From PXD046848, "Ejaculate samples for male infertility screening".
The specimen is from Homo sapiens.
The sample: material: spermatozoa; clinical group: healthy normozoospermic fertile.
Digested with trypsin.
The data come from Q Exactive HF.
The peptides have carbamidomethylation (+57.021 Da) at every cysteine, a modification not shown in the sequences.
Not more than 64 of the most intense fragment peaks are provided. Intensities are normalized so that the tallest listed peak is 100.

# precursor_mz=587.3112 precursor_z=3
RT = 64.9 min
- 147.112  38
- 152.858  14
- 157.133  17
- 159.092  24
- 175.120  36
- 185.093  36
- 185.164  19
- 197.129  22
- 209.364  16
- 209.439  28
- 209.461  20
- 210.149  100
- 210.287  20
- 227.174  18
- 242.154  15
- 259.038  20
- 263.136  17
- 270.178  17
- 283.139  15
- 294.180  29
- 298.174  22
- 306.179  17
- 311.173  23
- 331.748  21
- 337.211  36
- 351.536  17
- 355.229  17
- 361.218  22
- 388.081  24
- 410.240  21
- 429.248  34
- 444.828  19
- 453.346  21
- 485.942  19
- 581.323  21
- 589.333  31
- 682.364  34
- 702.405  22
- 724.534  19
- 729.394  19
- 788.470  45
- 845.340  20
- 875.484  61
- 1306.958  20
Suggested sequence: NPVVYGVFTTTSSIFK
Confidence in the match: fairly high
Other possibilities: n/a
Formula: C83H126N18O24; Error: -4.2 ppm; Explained intensity: 16%; Protein: Semaphorin-3D (SEMA3D, O95025); Location: 338-353; Taxon: Homo sapiens; Observed mass: 1758.912 Da
Annotation:
- 147.112  38 y1
- 152.858  14 unassigned
- 157.133  17 unassigned
- 159.092  24 unassigned
- 175.120  36 unassigned
- 185.093  36 unassigned
- 185.164  19 unassigned
- 197.129  22 unassigned
- 209.364  16 unassigned
- 209.439  28 unassigned
- 209.461  20 unassigned
- 210.149  100 unassigned
- 210.287  20 unassigned
- 227.174  18 unassigned
- 242.154  15 unassigned
- 259.038  20 unassigned
- 263.136  17 unassigned
- 270.178  17 unassigned
- 283.139  15 unassigned
- 294.180  29 y2
- 298.174  22 unassigned
- 306.179  17 unassigned
- 311.173  23 b3
- 331.748  21 unassigned
- 337.211  36 unassigned
- 351.536  17 unassigned
- 355.229  17 unassigned
- 361.218  22 unassigned
- 388.081  24 unassigned
- 410.240  21 b4
- 429.248  34 unassigned
- 444.828  19 unassigned
- 453.346  21 unassigned
- 485.942  19 unassigned
- 581.323  21 y5
- 589.333  31 unassigned
- 682.364  34 y6
- 702.405  22 unassigned
- 724.534  19 unassigned
- 729.394  19 b7
- 788.470  45 unassigned
- 845.340  20 unassigned
- 875.484  61 unassigned
- 1306.958  20 unassigned